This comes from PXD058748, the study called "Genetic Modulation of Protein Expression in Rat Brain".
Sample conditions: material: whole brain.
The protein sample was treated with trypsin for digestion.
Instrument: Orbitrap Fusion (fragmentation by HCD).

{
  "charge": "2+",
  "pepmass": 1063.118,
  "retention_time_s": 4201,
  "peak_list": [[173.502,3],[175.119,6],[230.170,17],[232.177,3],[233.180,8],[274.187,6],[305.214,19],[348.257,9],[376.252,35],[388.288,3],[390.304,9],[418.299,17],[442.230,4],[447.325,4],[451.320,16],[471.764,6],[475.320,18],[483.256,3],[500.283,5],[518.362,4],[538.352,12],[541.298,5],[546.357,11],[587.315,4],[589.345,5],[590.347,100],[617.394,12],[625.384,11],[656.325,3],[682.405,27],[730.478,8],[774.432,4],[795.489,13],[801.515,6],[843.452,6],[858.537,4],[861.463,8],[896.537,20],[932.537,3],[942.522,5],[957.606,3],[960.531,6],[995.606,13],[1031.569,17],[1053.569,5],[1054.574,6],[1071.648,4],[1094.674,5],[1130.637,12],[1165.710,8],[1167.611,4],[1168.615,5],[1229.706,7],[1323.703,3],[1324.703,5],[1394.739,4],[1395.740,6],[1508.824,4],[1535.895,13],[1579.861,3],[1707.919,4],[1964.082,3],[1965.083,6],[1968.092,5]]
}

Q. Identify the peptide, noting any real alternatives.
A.
- [+304.2071]-AVDPSSVAVVTLGSSK[+304.2071] 99%

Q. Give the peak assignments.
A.
305.214: cleaved tag
348.257: a1
376.252: b1
442.230: int PSSVA
447.325: a2
451.320: y1
475.320: b2
538.352: y2
541.298: int PSSVAV
590.347: b3
625.384: y3
682.405: y4
774.432: b5
795.489: y5
843.452: b6-H2O
861.463: b6
896.537: y6
932.537: a7
942.522: b7-H2O
960.531: b7
995.606: y7
1031.569: b8
1094.674: y8
1130.637: b9
1165.710: y9
1229.706: b10
1535.895: y13

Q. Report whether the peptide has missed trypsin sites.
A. Count: 0.

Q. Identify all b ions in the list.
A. b1, b2, b3, b5, b6, b7, b8, b9 and b10.

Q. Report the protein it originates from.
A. Nuclear pore membrane glycoprotein 210 (Nup210, P11654), residues 645 to 660.